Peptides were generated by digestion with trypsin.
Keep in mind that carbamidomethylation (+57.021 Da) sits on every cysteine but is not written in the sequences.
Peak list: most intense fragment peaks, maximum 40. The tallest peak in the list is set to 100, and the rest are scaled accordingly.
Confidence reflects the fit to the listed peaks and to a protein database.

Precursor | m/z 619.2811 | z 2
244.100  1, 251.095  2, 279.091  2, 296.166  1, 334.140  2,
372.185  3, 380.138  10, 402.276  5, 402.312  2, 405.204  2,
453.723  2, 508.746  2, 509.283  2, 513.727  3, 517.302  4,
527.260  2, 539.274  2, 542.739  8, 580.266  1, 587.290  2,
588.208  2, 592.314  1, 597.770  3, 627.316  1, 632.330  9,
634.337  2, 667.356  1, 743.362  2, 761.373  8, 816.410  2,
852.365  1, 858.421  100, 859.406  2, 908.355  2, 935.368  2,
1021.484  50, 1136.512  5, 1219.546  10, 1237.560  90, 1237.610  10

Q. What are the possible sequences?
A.
* TDYPEDDVKR | 99%

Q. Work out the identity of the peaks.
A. 372.185 -> y6-H2O 2+, 380.138 -> b3, 402.276 -> y3, 517.302 -> y4, 632.330 -> y5, 743.362 -> y6-H2O, 761.373 -> y6, 858.421 -> y7, 935.368 -> b8, 1021.484 -> y8, 1136.512 -> y9, 1237.560 -> precursor